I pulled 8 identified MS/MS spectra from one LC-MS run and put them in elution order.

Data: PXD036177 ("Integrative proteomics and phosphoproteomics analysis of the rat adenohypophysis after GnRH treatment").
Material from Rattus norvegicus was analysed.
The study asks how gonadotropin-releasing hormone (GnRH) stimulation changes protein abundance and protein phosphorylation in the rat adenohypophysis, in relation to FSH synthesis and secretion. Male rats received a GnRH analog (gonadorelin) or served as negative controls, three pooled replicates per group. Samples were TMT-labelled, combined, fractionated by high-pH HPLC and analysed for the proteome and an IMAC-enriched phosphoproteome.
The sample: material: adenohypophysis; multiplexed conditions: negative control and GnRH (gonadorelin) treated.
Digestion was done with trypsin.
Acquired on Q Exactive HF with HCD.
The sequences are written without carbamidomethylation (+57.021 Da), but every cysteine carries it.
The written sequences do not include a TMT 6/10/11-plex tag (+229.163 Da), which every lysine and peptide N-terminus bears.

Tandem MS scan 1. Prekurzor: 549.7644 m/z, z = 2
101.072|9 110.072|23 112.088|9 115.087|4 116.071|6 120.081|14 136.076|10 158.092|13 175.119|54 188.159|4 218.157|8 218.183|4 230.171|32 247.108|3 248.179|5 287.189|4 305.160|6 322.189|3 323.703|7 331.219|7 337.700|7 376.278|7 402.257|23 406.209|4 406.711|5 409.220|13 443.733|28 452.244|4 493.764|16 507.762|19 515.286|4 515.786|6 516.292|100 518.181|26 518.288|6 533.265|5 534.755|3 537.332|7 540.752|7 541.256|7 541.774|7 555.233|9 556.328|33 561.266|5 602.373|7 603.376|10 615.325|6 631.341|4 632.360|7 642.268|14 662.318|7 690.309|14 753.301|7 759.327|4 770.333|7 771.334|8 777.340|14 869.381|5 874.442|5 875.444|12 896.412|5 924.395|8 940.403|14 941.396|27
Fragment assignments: y1 +R at 175.12, y2 +F at 322.19, y3 +S at 409.22, b1 +G at 287.19, b3 +CN at 561.27, b4 +E at 690.31, b5 +S at 777.34, y1-NH3 at 158.09, y2-NH3 at 305.16, b5-H2O at 759.33, a4 at 662.32, precursor-NH3++ at 541.26, immonium R-NH3 at 112.09, immonium F at 120.08, whole tag at 230.17
Call: GCNESFR - 99%

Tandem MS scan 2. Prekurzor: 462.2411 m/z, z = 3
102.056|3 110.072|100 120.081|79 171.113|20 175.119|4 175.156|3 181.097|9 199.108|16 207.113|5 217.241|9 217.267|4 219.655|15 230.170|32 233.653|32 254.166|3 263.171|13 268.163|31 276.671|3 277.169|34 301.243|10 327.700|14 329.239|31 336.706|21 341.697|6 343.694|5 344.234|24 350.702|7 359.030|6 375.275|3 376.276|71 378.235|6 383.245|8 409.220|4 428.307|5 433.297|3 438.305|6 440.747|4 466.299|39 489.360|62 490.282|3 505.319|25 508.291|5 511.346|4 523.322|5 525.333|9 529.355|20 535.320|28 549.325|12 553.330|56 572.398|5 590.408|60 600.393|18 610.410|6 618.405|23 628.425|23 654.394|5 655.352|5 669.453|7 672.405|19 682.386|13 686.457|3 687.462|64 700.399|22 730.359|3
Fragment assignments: y1 +R at 175.12, y3 +SF at 409.22, y4 +V at 508.29, y5 +F at 655.35, b4 at 730.36, y4-H2O at 490.28, immonium E at 102.06, immonium F at 120.08, whole tag at 230.17
Call: ENQEFVSFR - 90%
Probably mixed in: VHSFPTLK (3+), giving y1 at 376.28, b2 at 466.30, y2 at 489.36, b3 at 553.33, y3 at 590.41, y4 at 687.46, b4 at 700.40

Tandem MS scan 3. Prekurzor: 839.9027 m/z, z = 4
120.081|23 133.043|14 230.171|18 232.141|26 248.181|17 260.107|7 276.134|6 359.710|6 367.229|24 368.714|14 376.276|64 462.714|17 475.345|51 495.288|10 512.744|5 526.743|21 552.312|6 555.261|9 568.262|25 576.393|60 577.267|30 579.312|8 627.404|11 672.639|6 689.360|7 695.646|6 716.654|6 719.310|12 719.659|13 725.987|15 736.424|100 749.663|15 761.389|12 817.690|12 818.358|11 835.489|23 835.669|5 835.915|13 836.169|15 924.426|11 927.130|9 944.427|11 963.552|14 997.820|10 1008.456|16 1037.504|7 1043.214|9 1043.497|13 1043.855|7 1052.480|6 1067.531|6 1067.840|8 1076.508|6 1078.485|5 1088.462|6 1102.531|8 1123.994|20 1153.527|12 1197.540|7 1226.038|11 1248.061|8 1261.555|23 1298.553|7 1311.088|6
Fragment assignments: y1 +K at 376.28, y2 +V at 475.35, y3 +T at 576.39, y4 +C at 736.42, y4++ at 368.71, y5 +V at 835.49, y7 +GA at 963.55, y18++ at 1102.53, b1 +H at 367.23, b2 +Q at 495.29, b3 +G at 552.31, b6 +PCD at 924.43, b6++ at 462.71, b7 +Q at 1052.48, b7++ at 526.74, b8 +T at 1153.53, b8++ at 577.27, b15++ at 944.43, b16++ +Q at 1008.46, b16+++ at 672.64, b17++ +C at 1088.46, b17+++ at 725.99, b18++ +A at 1123.99, b18+++ at 749.66, b20++ +FG at 1226.04, b20+++ at 817.69, b21++ +A at 1261.56, b22++ +V at 1311.09, y4-H2O++ at 359.71, b8-H2O++ at 568.26, int(VC) at 260.11, int(AFG) at 276.13, immonium F at 120.08, immonium C(cam) at 133.04, whole tag at 230.17
Call: HQGPCDQTPSPCHGVQCAFGAVCTVK - 99%

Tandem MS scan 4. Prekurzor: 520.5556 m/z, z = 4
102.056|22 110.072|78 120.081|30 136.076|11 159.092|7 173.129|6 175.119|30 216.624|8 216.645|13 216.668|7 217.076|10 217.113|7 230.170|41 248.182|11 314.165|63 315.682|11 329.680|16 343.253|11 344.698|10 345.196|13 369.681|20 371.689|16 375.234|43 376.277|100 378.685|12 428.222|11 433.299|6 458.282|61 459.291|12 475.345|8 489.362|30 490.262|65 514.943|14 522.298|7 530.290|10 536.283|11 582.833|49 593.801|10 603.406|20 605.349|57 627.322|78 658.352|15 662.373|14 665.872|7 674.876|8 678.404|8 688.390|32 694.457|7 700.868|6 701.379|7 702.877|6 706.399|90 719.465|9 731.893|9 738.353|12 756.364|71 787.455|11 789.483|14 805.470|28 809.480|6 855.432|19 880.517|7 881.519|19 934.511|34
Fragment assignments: y1 +K at 376.28, y2 +I at 489.36, y6++ at 458.28, b1 +I at 343.25, b8++ at 582.83, b10++ +PS at 674.88, b11++ +N at 731.89, b6-NH3++ at 459.29, b10-H2O++ at 665.87, whole tag at 230.17
Call: IQIPRPDDPSNQIK - 90%
Probably mixed in: LDFTVEHDSLR (3+), giving y1 at 175.12, y3 at 375.23, y4 at 490.26, b3 at 605.35, y5 at 627.32, b4 at 706.40, y6 at 756.36, b5 at 805.47, y7 at 855.43, b6 at 934.51

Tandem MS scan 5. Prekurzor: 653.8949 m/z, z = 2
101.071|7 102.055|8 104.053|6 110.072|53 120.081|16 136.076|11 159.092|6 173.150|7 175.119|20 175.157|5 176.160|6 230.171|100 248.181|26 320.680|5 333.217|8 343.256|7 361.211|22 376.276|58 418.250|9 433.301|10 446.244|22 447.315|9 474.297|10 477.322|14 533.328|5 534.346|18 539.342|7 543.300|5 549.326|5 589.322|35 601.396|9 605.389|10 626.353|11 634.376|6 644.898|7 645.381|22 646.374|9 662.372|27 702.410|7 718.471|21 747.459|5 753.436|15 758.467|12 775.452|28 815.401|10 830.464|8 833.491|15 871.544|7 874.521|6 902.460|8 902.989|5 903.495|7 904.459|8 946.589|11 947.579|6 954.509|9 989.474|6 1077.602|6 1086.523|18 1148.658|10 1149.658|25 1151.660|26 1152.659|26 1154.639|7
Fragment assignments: y1 +K at 376.28, y2 +T at 477.32, y3 +Q at 605.39, y4 +I at 718.47, y5 +D at 833.49, y6 +I at 946.59, b1 +M at 361.21, b2 +I at 474.30, b3 +D at 589.32, b4 +I at 702.41, b5 +Q at 830.46, a1 at 333.22, precursor-H2O++ at 644.90, precursor-NH3++ at 645.38, immonium Q at 101.07, immonium M at 104.05, whole tag at 230.17
Call: MIDIQTK - 99%

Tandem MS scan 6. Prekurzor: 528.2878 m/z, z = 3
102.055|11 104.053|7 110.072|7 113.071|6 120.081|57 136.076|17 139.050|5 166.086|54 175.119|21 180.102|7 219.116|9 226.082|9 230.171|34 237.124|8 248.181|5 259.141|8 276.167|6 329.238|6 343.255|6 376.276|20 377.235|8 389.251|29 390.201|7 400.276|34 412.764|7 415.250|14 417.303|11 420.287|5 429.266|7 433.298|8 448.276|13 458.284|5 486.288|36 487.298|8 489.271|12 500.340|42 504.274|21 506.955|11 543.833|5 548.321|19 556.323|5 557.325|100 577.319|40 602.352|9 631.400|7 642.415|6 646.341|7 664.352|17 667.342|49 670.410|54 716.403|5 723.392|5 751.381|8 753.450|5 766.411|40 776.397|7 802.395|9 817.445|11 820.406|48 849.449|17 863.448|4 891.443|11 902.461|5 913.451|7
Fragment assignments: y1 +R at 175.12, y2 +T at 276.17, y3 +I at 389.25, y4 +D at 504.27, y5 +Y at 667.34, y6 +V at 766.41, y7 +M(ox) at 913.45, b3 +GAA at 429.27, b4 +G at 486.29, b5 +A at 557.33, b6 +L at 670.41, b7 +M(ox) at 817.45, y2-NH3 at 259.14, y7-CH4SO at 849.45, b7-CH4SO at 753.45, a6 at 642.42, precursor-CH4SO+++ at 506.96, immonium M at 104.05, immonium Y at 136.08, whole tag at 230.17
Call: GAAGALM(ox)VYDITR - 99%
Probably mixed in: CVLNEGMPIYR (3+), giving b2 at 489.27, y4 at 548.32, b3 at 602.35, b4 at 716.40, b6 at 902.46

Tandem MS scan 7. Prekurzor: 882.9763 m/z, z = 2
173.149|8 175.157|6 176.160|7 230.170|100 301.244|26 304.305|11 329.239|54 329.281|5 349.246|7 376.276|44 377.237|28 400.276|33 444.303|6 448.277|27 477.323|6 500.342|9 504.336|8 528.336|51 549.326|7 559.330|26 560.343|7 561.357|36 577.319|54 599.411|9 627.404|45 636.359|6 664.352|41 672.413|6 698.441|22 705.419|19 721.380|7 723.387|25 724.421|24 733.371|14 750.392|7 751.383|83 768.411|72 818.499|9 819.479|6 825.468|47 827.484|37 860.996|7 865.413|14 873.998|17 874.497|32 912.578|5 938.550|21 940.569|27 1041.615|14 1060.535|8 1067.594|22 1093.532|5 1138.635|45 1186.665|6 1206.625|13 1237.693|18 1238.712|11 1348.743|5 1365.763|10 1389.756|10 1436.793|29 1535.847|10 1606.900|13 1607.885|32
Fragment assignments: y1 +K at 376.28, y2 +T at 477.32, y4 +PM at 705.42, y7 +CNN at 1093.53, y8 +L at 1206.63, b2 +TI at 444.30, b3 +D at 559.33, b4 +L at 672.41, b7 +CNN at 1060.54, whole tag at 230.17
Call: TIDLCNNPMTK - 90%
Probably mixed in: VAQVAEITYGQK (2+), giving b2 at 400.28, y2 at 504.34, b3 at 528.34, y3 at 561.36, b4 at 627.40, b5 at 698.44, y4 at 724.42, y5 at 825.47, b6 at 827.48, y6 at 938.55, b7 at 940.57, b8 at 1041.62, y7 at 1067.59, y8 at 1138.64, y10 at 1365.76, b11 at 1389.76, y11 at 1436.79

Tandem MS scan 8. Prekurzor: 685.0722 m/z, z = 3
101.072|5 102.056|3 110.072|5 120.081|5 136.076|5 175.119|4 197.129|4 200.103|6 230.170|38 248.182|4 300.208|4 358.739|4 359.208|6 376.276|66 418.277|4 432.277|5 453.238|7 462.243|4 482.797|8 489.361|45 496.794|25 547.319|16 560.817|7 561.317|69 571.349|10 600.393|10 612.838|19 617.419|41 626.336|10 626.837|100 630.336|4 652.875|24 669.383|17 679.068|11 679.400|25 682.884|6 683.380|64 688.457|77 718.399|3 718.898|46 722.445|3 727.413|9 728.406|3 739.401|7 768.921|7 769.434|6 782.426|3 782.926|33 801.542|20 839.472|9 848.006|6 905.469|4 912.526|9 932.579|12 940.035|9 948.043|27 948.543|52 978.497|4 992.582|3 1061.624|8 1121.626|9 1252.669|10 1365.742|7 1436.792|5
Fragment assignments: y1 +K at 376.28, y2 +I at 489.36, y3 +Q at 617.42, y4 +A at 688.46, y5 +I at 801.54, y6 +M at 932.58, y7 +E at 1061.62, y10++ +KFE at 848.01, b2++ +EK at 358.74, b3++ +F at 432.28, b4 +E at 992.58, b4++ at 496.79, b5 +E at 1121.63, b5++ at 561.32, b6 +M at 1252.67, b6++ at 626.84, b7 +I at 1365.74, b7++ at 683.38, b8 +A at 1436.79, b8++ at 718.90, b9++ +Q at 782.93, b10++ +I at 839.47, y3-NH3 at 600.39, precursor-H2O+++ at 679.07, precursor-NH3+++ at 679.40, int(AQ) at 200.10, immonium Q at 101.07, immonium E at 102.06, immonium F at 120.08, whole tag at 230.17
Call: EKFEEMIAQIK - 99%